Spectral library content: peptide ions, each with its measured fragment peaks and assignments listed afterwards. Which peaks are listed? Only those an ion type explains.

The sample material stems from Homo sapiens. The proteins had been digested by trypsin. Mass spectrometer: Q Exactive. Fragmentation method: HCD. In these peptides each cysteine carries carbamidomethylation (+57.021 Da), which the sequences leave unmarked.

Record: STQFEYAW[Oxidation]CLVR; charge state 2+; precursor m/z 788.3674
101.071 (58)[imm(Q)] 102.055 (7)[imm(E)]
120.081 (13)[imm(F)] 136.076 (15)[imm(Y)]
161.092 (9)[a2] 171.076 (34)[b2-H2O]
175.119 (34)[y1] 189.087 (10)[b2]
212.103 (10)[internal-TQ-H2O] 230.113 (9)[internal-TQ]
248.139 (8)[internal-QF-CO] 259.107 (8)[internal-FE-H2O]
274.187 (10)[y2] 276.135 (7)[internal-QF]
277.118 (11)[internal-FE] 299.135 (28)[b3-H2O]
317.145 (17)[b3] 405.175 (8)[internal-QFE]
464.214 (11)[b4] 547.301 (20)[y4]
685.319 (12)[y10-H2O²⁺] 749.374 (42)[y5]
820.411 (62)[y6] 983.475 (100)[y7]
1094.504 (9)[y8-H2O] 1112.517 (76)[y8]
1241.576 (7)[y9-H2O] 1259.585 (97)[y9]
1370.624 (11)[y10-NH3] 1387.639 (8)[y10]
Assignment confidence: 90%

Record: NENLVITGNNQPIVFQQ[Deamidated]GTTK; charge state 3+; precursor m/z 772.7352
101.071 (12)[imm(Q)] 120.081 (31)[imm(F)]
129.102 (72)[y1-H2O] 130.086 (10)[y1-NH3]
147.113 (14)[y1] 183.149 (19)[internal-PI-CO]
211.144 (12)[internal-PI] 216.098 (9)[a2]
244.093 (31)[b2] 327.203 (9)[internal-NLV]
358.135 (28)[b3] 406.229 (10)[y4]
471.219 (31)[b4] 535.275 (9)[y5]
553.259 (9)[b5-NH3] 560.305 (10)[y10²⁺]
570.287 (21)[b5] 663.330 (12)[y6]
683.368 (11)[b6] 810.396 (38)[y7]
909.465 (47)[y8] 1022.547 (10)[y9]
1119.602 (100)[y10]
Assignment confidence: 85%
Other contenders: NENLVITGNNQPIVFQ[Deamidated]QGTTK (confidence 15%)